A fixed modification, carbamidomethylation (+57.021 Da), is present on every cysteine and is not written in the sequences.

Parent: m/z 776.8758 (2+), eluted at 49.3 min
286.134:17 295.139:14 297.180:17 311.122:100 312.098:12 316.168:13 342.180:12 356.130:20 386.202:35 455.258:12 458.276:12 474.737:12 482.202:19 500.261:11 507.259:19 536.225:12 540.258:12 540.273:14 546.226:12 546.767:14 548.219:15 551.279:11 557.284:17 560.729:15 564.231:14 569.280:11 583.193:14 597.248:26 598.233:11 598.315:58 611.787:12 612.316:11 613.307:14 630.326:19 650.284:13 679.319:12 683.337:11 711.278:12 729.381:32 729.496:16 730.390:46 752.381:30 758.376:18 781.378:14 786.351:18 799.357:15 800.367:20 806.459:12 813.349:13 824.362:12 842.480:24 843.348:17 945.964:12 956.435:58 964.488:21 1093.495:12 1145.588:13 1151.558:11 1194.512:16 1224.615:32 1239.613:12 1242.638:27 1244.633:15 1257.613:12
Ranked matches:
  LSGGAPFVLDGEVYE (confidence 80%)
Neutral mass: 1551.737 Da
Marked peaks: 311.122: y2 | 711.278: y6 | 824.362: y7 | 386.202: b5 | 630.326: b7 | 729.381: b8 | 842.480: b9 | 1242.638: b13 | 612.316: b7-18 | 1224.615: b13-18

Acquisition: Sampled organism(s): Caulobacter vibrioides NA1000. Sample conditions: strain: NA1000; medium: PYE. Proteins were digested with trypsin. Instrument for these spectra: timsTOF Pro.